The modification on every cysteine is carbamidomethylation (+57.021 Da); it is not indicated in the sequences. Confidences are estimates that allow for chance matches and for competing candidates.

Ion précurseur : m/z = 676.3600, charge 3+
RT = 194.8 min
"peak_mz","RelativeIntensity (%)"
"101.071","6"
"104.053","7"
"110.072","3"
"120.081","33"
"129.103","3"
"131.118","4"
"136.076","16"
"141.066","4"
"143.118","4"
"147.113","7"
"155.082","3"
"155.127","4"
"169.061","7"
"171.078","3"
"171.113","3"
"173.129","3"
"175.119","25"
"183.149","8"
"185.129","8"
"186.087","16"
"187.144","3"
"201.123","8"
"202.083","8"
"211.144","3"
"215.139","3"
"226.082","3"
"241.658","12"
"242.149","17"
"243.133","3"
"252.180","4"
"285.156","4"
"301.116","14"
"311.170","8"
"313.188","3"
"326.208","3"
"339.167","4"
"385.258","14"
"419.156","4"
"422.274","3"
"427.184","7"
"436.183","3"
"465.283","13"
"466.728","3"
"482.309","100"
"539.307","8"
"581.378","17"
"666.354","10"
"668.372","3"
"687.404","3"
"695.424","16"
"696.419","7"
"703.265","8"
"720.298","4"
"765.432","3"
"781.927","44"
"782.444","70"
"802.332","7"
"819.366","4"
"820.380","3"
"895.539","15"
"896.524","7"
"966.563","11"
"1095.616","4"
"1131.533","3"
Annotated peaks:
175.119	y1
385.258	y3
482.309	y4
241.658	y4²⁺
581.378	y5
695.424	y6
782.444	y7
895.539	y8
966.563	y9
1095.616	y10
186.087	b2
301.116	b3
720.298	b7
819.366	b8
465.283	y4-NH3
765.432	y7-NH3
539.307	y10-H2O²⁺
169.061	b2-NH3
703.265	b7-NH3
802.332	b8-NH3
143.118	internal-AV-CO
171.113	internal-AV
173.129	internal-LS-CO
183.149	internal-PL-CO
185.129	internal-AL
201.123	internal-LS
202.083	internal-SN
211.144	internal-PL
215.139	internal-LQ(deam)-CO
243.133	internal-LQ(deam)
285.156	internal-NAV
311.170	internal-NVP
136.076	Y immonium
Hits: {"ANDYANAVLQ(deam)ALSNVPPLR": "toss-up", "ANDYANAVLQALSNVPPLR selected as M+1": "toss-up"}
Protein match: Ubiquitin carboxyl-terminal hydrolase 39 (USP39, Q53GS9)
Location: 232-250
Protein's organism: Homo sapiens
Precursor neutral mass: 2026.058 Da

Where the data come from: Sample species: Homo sapiens. Recorded for this sample: material: prostate tissue, FFPE radical prostatectomy; method: Super-SILAC spike-in standard, Q Exactive; extract: whole cell protein extract, FASP digest, SAX fractionation. Protease used: trypsin. Dissociation method: HCD.